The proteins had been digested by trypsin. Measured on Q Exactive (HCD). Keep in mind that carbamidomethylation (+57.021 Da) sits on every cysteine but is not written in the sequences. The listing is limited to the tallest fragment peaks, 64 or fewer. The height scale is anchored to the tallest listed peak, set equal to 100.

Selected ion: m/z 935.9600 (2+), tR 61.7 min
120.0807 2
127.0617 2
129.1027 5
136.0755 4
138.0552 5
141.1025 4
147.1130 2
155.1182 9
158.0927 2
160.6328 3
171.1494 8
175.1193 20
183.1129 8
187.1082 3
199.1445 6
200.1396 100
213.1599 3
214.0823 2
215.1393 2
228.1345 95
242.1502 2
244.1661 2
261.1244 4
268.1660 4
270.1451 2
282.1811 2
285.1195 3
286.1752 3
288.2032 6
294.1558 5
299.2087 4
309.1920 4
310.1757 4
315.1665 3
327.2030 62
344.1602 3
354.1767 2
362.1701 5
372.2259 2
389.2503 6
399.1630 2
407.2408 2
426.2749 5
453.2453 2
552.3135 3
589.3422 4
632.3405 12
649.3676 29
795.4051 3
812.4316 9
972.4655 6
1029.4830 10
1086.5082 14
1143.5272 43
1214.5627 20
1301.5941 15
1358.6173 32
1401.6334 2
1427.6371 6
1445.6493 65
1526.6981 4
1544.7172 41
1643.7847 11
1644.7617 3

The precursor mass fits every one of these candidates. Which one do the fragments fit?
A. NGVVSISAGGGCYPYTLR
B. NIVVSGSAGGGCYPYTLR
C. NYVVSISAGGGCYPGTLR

B.

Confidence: almost certain, 99%
Fragment matches:
mz,ion
136.0755,imm(Y)
158.0927,y1-NH3
171.1494,int. VV-CO
175.1193,y1
187.1082,int. VS
199.1445,int. VV
200.1396,a2
213.1599,int. IV
215.1393,int. TL
228.1345,b2
261.1244,int. YP
268.1660,int. VVS-H2O
286.1752,int. VVS
288.2032,y2
299.2087,a3
309.1920,b3-H2O
310.1757,b3-NH3
327.2030,b3
344.1602,int. PYT-H2O
362.1701,int. PYT
372.2259,y3-NH3
389.2503,y3
426.2749,b4
552.3135,y4
632.3405,y5-NH3
649.3676,y5
795.4051,y6-NH3
812.4316,y6
972.4655,y7
1029.4830,y8
1086.5082,y9
1143.5272,y10
1214.5627,y11
1301.5941,y12
1358.6173,y13
1427.6371,y14-H2O
1445.6493,y14
1526.6981,y15-H2O
1544.7172,y15
1643.7847,y16